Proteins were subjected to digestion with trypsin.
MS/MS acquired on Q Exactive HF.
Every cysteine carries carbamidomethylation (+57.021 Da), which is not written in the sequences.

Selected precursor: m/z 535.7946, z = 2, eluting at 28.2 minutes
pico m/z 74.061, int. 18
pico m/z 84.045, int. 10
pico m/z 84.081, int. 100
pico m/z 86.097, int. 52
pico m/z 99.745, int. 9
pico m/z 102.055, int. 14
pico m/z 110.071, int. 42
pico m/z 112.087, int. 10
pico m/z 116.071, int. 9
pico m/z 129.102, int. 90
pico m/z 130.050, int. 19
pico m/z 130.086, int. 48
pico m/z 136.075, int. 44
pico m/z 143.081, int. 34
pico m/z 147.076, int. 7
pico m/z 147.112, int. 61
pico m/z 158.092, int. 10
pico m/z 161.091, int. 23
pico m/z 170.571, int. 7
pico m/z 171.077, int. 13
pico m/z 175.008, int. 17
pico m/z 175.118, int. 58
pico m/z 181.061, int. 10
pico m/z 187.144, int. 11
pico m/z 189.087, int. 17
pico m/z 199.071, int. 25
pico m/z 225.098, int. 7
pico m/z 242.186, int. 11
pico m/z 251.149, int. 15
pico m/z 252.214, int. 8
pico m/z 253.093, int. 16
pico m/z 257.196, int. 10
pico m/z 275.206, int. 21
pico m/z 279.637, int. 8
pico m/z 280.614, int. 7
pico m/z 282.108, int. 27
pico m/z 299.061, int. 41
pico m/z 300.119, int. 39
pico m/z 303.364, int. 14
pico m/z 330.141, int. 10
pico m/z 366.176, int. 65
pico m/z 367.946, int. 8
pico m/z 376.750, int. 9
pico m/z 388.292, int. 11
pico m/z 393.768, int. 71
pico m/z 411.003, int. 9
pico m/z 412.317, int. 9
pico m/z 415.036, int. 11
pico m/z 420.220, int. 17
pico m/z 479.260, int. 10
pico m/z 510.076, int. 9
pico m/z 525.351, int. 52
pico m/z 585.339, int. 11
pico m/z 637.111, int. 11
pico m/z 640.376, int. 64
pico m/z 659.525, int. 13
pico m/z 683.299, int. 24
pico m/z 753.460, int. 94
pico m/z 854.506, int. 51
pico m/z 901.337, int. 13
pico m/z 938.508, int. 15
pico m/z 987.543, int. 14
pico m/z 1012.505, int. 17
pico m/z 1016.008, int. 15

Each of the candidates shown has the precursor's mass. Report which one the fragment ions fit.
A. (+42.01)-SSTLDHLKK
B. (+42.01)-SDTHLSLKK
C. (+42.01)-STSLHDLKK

A. Looking at matched b and y ions, we get 9 for A, 5 for B and 7 for C.

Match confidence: 99%
Peaks accounted for: 74.061 is imm T, 84.081 is imm K-NH3, 86.097 is imm L/I, 102.055 is a1, 110.071 is imm H, 129.102 is y1-H2O, 130.050 is b1, 130.086 is y1-NH3, 147.112 is y1, 189.087 is a2, 199.071 is b2-H2O, 257.196 is y2-H2O, 275.206 is y2, 300.119 is b3-H2O, 366.176 is int(LDH), 388.292 is y3, 479.260 is int(LDHL), 525.351 is y4, 640.376 is y5, 683.299 is b6, 753.460 is y6, 854.506 is y7